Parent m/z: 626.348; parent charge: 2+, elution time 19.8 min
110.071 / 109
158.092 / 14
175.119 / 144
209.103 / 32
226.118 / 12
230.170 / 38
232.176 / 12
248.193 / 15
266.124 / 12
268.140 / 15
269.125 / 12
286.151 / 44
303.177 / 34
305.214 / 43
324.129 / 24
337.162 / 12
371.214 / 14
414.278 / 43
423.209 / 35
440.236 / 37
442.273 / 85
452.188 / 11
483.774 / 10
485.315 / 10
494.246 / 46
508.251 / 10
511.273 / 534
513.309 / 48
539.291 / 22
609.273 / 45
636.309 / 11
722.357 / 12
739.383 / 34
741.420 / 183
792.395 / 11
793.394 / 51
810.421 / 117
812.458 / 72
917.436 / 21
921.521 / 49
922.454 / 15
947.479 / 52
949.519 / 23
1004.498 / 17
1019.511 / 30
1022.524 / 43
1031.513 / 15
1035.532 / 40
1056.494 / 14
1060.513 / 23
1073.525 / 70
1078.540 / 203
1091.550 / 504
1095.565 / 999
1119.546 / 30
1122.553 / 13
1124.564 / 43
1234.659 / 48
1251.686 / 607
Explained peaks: 175.119 y1 | 303.177 y2 | 440.236 y3 | 511.273 y4 | 739.383 y6 | 810.421 y7 | 442.273 b1 | 513.309 b2 | 741.420 b4 | 371.214 b4 2+ | 812.458 b5 | 949.519 b6 | 539.291 b7 2+ | 158.092 y1-NH3 | 286.151 y2-NH3 | 423.209 y3-NH3 | 494.246 y4-NH3 | 609.273 y5-NH3 | 722.357 y6-NH3 | 793.394 y7-NH3 | 414.278 a1 | 485.315 a2 | 921.521 a6 | 1251.686 p | 324.129 int. DAH | 337.162 int. AHQ | 452.188 int. DAHQ | 110.071 immonium H | 305.214 intact tag
Top hit: [TMTpro]-HALDAHQR, 99%
Modifications: a TMTpro tag on the N-terminus; Intensity explained: 51%; Backbone bonds with an ion: 6 of 7; Measured neutral mass: 1250.681 Da; Order not shown by the fragments: L3-D4

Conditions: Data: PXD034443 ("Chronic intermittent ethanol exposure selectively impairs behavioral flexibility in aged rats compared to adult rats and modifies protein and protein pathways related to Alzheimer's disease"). Derived from Rattus norvegicus. Sample conditions: material: hippocampus; time: aged (70 weeks old at start); extract: phosphopeptide enrichment; tmt mix: ethanol gavage and water gavage rats; fraction: 11. Enzymatic digestion was performed using trypsin. Measured on Q Exactive HF.